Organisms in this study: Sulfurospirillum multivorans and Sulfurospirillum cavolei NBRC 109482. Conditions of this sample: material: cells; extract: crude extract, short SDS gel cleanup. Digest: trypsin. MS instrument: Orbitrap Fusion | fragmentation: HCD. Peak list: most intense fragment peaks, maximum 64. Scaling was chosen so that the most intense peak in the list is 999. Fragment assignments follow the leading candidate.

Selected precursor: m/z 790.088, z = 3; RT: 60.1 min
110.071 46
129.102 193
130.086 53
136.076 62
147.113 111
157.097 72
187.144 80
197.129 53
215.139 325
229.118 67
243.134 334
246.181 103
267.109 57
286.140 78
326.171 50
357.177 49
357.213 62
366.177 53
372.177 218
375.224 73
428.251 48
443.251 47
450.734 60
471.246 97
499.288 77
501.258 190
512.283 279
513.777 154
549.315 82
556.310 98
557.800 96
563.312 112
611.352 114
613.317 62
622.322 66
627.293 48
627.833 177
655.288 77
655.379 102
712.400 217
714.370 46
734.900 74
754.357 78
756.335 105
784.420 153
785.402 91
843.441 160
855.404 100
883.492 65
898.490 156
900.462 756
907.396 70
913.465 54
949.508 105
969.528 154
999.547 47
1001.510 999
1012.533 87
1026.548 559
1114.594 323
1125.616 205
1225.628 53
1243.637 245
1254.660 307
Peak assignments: {"110.071": "imm. H", "129.102": "y1-H2O", "130.086": "y1-NH3", "147.113": "y1", "157.097": "internal-GV", "215.139": "a2", "229.118": "internal-EV", "243.134": "b2", "246.181": "y2", "267.109": "internal-HE", "286.140": "internal-GVE", "357.177": "internal-AGVE", "357.213": "y3-H2O", "366.177": "internal-VHE", "372.177": "b3", "375.224": "y3", "428.251": "internal-KDAL", "443.251": "a4", "450.734": "y8++", "471.246": "b4", "501.258": "y9++", "512.283": "y4", "513.777": "b10++", "557.800": "y10++", "563.312": "b11++", "611.352": "y5", "613.317": "y11-H2O++", "622.322": "y11++", "627.833": "b12++", "712.400": "y6", "714.370": "b6", "734.900": "b14++", "785.402": "b7", "843.441": "y7", "898.490": "b8", "900.462": "y8", "949.508": "y18++", "969.528": "b9", "1001.510": "y9", "1026.548": "b10", "1114.594": "y10", "1125.616": "b11", "1225.628": "y11-H2O", "1243.637": "y11", "1254.660": "b12"}
Peptide matches:
1. LEEVKDALAGVEITGMTVHEVK (confidence 99%)
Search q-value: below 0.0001 | Organism: Sulfurospirillum multivorans | Neutral mass: 2367.242 Da